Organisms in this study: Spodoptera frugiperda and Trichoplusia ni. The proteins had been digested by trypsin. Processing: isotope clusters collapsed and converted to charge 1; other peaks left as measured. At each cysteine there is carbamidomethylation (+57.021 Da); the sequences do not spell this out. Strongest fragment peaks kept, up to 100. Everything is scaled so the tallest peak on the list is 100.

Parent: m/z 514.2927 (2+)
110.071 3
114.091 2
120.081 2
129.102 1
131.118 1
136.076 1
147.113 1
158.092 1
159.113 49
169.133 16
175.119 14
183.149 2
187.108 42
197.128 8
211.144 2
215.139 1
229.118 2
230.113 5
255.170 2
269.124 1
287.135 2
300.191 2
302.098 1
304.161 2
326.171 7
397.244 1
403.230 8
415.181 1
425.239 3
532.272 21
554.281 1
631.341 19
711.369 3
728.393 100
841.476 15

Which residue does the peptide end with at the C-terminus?
R, arginine.

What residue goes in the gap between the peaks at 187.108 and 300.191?
With a residue mass of 113.084, leucine or isoleucine (L/I) matches the gap of 113.083.

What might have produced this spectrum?
SVLPVEVER, 99%

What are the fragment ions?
{"158.092": "y1-17", "159.113": "a2", "169.133": "internal PV-28", "175.119": "y1", "183.149": "internal LP-28", "187.108": "b2", "197.128": "internal PV", "211.144": "internal LP", "229.118": "internal VE", "287.135": "y2-17", "300.191": "b3", "304.161": "y2", "326.171": "internal PVE", "397.244": "b4", "403.230": "y3", "425.239": "internal PVEV", "532.272": "y4", "554.281": "internal PVEVE", "631.341": "y5", "711.369": "y6-17", "728.393": "y6", "841.476": "y7"}

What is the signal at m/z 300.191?
The identity of the m/z 300.191 peak is b3: the first 3 residues (SVL), charge 1+.